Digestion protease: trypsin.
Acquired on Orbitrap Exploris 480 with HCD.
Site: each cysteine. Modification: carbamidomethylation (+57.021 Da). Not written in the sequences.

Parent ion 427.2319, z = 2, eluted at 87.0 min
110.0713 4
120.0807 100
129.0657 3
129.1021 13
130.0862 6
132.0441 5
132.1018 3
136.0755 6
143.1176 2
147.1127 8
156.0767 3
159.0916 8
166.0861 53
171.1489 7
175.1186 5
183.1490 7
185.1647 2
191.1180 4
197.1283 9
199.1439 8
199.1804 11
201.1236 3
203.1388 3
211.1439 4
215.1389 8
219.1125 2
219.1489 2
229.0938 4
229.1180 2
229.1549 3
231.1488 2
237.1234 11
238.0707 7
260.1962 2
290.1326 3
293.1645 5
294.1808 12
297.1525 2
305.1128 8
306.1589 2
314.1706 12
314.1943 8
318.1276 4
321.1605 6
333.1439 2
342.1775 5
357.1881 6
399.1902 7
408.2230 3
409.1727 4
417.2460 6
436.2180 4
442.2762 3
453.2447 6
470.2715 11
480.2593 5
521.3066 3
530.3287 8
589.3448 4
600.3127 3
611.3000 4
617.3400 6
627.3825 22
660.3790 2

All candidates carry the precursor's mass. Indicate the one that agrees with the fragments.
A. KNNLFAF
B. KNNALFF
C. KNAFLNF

Best fit: A
Matching b and y ions: 5 for A, 2 for B and 1 for C.

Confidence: 0.90
Interpreted peaks: 166.0861: y1 | 237.1234: y2 | 357.1881: b3 | 470.2715: b4 | 617.3400: b5 | 219.1125: y2-H2O | 453.2447: b4-NH3 | 600.3127: b5-NH3 | 442.2762: a4 | 589.3448: a5 | 342.1775: int. NNL | 120.0807: imm. F